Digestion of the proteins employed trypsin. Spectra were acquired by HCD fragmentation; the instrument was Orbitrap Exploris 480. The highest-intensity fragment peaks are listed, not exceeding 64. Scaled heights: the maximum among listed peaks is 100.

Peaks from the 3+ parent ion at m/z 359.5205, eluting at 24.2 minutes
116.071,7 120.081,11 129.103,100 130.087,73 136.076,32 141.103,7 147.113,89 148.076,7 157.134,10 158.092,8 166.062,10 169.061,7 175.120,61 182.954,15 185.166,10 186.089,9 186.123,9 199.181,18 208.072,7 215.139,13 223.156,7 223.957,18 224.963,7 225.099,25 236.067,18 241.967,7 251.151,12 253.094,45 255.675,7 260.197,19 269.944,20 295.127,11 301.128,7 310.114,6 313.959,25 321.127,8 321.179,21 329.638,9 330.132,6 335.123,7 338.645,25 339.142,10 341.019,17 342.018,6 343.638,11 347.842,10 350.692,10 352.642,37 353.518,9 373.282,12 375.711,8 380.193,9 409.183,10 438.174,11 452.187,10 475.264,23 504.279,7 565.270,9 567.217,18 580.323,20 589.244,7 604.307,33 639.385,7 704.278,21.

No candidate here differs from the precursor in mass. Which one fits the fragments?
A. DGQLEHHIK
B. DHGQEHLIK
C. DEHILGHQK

(B)
Match counts for b and y ions: 3 for A, 12 for B and 1 for C.

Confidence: secure, 99%
Labelled peaks:
mz,ion
147.113,y1
260.197,y2
373.282,y3
255.675,y4(2+)
639.385,y5
321.179,y8(3+)
253.094,b2
310.114,b3
438.174,b4
567.217,b5
704.278,b6
352.642,b6(2+)
409.183,b7(2+)
129.103,y1-18
130.087,y1-17
375.711,y6-17(2+)
343.638,b6-18(2+)
225.099,a2
353.518,precursor-18(3+)
380.193,int. EHL
452.187,int. HGQE